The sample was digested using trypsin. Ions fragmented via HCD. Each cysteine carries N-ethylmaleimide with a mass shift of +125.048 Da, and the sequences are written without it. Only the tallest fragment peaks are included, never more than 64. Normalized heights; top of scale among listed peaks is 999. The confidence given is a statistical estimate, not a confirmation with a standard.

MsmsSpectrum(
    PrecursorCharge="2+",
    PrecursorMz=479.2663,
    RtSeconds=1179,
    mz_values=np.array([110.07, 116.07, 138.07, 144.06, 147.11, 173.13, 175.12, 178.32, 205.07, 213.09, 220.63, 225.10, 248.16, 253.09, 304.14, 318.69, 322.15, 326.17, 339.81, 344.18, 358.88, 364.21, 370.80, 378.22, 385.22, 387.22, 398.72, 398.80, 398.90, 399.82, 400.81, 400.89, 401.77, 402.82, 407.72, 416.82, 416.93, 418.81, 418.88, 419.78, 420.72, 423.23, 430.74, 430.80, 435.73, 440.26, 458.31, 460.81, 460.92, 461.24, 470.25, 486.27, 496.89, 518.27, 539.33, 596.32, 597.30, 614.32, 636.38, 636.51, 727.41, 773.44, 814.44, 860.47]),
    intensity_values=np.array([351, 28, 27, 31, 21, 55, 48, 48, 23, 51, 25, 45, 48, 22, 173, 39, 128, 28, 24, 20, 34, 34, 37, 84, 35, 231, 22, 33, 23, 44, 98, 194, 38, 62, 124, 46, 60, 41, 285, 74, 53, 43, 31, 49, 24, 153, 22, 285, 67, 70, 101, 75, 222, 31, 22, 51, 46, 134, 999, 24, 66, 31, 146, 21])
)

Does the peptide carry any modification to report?
No, none to report.

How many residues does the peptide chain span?
9 residues.

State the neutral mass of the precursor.
The calculation (m/z − 1.00728) × 2 returns 956.518 Da.

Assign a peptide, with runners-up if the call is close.
PSHPVPPAR (very high)

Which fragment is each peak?
110.07 [imm. H]; 175.12 [y1]; 220.63 [y4(2+)]; 225.10 [int SH]; 304.14 [b3-18]; 318.69 [y6(2+)]; 322.15 [b3]; 387.22 [y7(2+)]; 423.23 [y4-17]; 430.74 [y8(2+)]; 440.26 [y4]; 518.27 [b5]; 539.33 [y5]; 636.38 [y6]; 773.44 [y7]; 860.47 [y8]

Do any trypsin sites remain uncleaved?
No site was missed.